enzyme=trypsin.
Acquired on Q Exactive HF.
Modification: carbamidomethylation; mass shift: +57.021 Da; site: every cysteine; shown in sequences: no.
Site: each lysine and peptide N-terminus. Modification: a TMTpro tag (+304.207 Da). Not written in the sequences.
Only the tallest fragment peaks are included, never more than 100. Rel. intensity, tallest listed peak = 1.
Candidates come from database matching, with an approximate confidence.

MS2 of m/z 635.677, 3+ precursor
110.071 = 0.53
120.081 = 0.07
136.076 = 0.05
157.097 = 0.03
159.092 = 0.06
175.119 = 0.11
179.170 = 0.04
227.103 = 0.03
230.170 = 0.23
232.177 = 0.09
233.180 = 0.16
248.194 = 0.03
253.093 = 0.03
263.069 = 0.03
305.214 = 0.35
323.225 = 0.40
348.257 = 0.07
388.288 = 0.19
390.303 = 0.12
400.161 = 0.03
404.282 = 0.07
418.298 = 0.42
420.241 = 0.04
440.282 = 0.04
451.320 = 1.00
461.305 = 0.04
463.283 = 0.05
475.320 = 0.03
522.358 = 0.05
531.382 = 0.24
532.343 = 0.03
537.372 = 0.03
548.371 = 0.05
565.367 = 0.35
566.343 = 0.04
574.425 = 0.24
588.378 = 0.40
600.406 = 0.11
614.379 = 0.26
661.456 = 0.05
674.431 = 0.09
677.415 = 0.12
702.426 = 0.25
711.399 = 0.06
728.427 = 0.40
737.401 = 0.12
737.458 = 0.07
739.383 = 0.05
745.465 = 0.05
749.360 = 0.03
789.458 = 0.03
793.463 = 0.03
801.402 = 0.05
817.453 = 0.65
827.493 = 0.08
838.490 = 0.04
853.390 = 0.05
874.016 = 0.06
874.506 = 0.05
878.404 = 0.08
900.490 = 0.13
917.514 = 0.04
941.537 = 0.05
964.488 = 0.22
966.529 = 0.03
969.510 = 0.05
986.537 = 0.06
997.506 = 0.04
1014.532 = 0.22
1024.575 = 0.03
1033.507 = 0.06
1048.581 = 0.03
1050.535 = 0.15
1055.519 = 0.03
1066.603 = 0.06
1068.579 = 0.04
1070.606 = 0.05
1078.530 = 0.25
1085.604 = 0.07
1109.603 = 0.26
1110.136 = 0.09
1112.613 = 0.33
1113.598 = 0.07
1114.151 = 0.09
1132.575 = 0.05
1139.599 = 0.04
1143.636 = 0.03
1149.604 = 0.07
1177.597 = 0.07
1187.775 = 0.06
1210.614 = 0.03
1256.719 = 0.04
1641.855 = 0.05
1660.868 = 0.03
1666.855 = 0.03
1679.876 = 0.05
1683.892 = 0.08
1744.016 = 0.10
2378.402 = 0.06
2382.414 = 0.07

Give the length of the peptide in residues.
A total of 10 residues.

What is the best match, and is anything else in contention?
IFHDM(ox)NVNYK 99%

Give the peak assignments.
y1+ +K at 451.32, y2+ +Y at 614.38, y3+ +N at 728.43, y4+ +V at 827.49, y5+ +N at 941.54, b1+ +I at 418.30, b2+ +F at 565.37, b3+ +H at 702.43, b4+ +D at 817.45, b5+ +M(ox) at 964.49, b6+ +N at 1078.53, b7+ +V at 1177.60, y3-NH3+ at 711.40, y6-CH4SO+ at 1024.58, y7-CH4SO+ at 1139.60, b5-CH4SO+ at 900.49, b6-CH4SO+ at 1014.53, b7-CH4SO+ at 1113.60, a1+ at 390.30, a2+ at 537.37, a3+ at 674.43, a4+ at 789.46, a6+ at 1050.54, a7+ at 1149.60, internal HD at 253.09, internal DM(ox) at 263.07, internal FHD at 400.16, H immonium at 110.07, F immonium at 120.08, Y immonium at 136.08, cleaved tag at 305.21

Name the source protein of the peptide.
Glutaredoxin-2, mitochondrial (Glrx2, Q6AXW1), residues 79 to 88.

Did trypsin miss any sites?
No.